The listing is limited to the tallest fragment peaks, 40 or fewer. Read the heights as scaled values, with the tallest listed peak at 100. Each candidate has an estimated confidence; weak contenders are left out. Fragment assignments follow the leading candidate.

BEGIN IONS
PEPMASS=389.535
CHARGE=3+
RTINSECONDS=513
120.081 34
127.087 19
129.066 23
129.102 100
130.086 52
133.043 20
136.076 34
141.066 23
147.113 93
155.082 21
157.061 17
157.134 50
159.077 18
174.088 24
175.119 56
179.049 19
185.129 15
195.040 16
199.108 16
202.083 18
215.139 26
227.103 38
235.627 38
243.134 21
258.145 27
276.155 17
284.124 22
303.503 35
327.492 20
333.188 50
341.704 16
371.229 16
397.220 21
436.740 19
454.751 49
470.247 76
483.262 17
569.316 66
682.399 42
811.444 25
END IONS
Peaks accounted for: 175.12 is y(1) +R | 333.19 is y(3) +AS | 470.25 is y(4) +H | 235.63 is y(4)²⁺ | 569.32 is y(5) +V | 682.40 is y(6) +I | 341.70 is y(6)²⁺ | 811.44 is y(7) +E | 454.75 is y(8)²⁺ +P | 303.50 is y(8)³⁺ | 483.26 is y(9)²⁺ +G | 202.08 is b(2) +NS | 276.16 is y(5)-H2O²⁺ | 397.22 is y(7)-H2O²⁺ | 174.09 is a(2) | 284.12 is int GPE
Putative IDs: {"NSGPEIVHASR": 0.99}
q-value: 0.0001 | Protein: Poly(A)-specific ribonuclease PNLDC1 (PNLDC1, Q8NA58) | Taxon: Homo sapiens | Measured neutral mass: 1165.583 Da | Residues the ladder does not order: N1-S2, A9-S10

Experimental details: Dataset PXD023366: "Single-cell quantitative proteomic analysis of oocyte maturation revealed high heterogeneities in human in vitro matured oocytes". The sample was sourced from Homo sapiens. Sample details: material: oocyte (single cell); time: germinal vesicle stage; treatment: none (immature). Proteins were digested with trypsin. Fragmentation: HCD; instrument: Q Exactive HF.